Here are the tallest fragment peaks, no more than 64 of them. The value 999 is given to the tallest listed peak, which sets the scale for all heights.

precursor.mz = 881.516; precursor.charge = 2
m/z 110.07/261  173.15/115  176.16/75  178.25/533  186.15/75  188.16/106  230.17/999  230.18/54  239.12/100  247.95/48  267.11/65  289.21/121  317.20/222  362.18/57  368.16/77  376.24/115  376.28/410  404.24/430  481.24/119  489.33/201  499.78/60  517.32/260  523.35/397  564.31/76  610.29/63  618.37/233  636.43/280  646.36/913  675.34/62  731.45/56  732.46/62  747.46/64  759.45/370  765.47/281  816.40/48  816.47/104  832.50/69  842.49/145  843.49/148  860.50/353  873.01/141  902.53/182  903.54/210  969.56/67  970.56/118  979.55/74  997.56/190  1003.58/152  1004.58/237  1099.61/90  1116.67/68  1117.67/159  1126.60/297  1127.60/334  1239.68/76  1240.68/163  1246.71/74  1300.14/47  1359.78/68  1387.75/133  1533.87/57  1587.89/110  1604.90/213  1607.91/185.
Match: (tmt)-SSLELTHELFK(tmt)
Certainty: 99%
Mods: a TMT 6/10/11-plex tag on the N-terminus and a TMT 6/10/11-plex tag on K11; Chemical formula: C75[13C]8H134N16[15N]2O23; Share of listed intensity explained: 71%; Bonds covered: 10 of 10; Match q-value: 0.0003; Source protein: 2-alkenal reductase (Dhaf_4915, B8G0H3); Position in protein: 345-355; Observed mass: 1761.017 Da; Residues whose order the peaks leave open: none
Peak labels:
ion	m/z
tag ion	230.17
b4	646.36
b2	404.24
y1	376.28
y2	523.35
b5	759.45
b6	860.50
b8 M+1	1127.60
b8	1126.60
y4	765.47
y3	636.43
imm(H)	110.07
b3	517.32
a4	618.37
b1	317.20
a3	489.33
b7	997.56
y5	902.53
y6	1003.58
b6-18 M+1	843.49
b6-18	842.49
parent-17^2+	873.01
a1	289.21
int(ELTH)	481.24
a2	376.24
int(TH)	239.12
int(THE)	368.16
b9	1239.68
b7-18	979.55
a6	832.50
y7	1116.67
a7	969.56
int(HE)	267.11
y4-18	747.46
a5	731.45

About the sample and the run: Species: Desulfitobacterium hafniense DCB-2. Experimental condition: strain: DCB-2; material: cells; extract: OFF-Gel peptide fraction; fraction: 05. Digestion: trypsin. MS/MS on Orbitrap Fusion Lumos, fragmentation by HCD.